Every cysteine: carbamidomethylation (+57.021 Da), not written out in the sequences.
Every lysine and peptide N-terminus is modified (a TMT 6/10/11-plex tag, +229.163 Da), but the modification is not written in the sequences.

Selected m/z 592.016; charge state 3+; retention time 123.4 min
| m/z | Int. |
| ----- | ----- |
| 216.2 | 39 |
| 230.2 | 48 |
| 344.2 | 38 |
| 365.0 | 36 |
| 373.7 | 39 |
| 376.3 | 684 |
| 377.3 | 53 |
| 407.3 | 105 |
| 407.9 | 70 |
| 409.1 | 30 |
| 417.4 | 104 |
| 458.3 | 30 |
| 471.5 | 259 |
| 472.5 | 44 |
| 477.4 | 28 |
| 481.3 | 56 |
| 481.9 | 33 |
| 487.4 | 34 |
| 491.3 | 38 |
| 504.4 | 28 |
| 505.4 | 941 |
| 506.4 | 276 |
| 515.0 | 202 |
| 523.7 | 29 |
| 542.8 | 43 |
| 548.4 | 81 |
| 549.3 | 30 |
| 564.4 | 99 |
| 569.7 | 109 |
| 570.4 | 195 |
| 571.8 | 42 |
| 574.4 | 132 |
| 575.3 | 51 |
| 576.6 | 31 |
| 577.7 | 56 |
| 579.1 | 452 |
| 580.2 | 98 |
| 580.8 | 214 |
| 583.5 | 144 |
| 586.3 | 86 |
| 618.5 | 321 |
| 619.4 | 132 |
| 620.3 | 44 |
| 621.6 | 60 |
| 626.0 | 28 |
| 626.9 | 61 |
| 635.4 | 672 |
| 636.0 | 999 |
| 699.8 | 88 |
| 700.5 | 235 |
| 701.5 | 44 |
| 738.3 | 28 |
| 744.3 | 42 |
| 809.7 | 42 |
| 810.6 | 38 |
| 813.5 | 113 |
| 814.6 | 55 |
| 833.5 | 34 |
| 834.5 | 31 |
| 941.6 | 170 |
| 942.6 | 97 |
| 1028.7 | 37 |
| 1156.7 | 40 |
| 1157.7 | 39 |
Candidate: LDELLQSQIEK
Probability correct: 99%
Also possible: none close
Share of listed intensity explained: 62% | Species: Homo sapiens | Neutral mass: 1773.026 Da | Order not shown by the fragments: L1-D2, E3-L4
Peaks accounted for: y1 (376.3) | y2 (505.4) | y3 (618.5) | y5 (833.5) | y5 2+ (417.4) | y6 2+ (481.3) | b2 (458.3) | b4 (700.5) | b5 (813.5) | b5 2+ (407.3) | b6 (941.6) | b6 2+ (471.5) | b7 (1028.7) | b7 2+ (515.0) | b8 (1156.7) | b8 2+ (579.1) | b9 2+ (635.4) | b10 2+ (699.8) | y2-H2O (487.4) | precursor-H2O 3+ (586.3) | y1 13C (377.3) | y2 13C (506.4) | y3 13C (619.4) | b4 13C (701.5) | b5 13C (814.6) | b6 13C (942.6)

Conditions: Source organism: Homo sapiens. enzyme=trypsin. Acquired on Orbitrap Fusion Lumos with CID. Expect fragment mass errors of up to 0.5 m/z.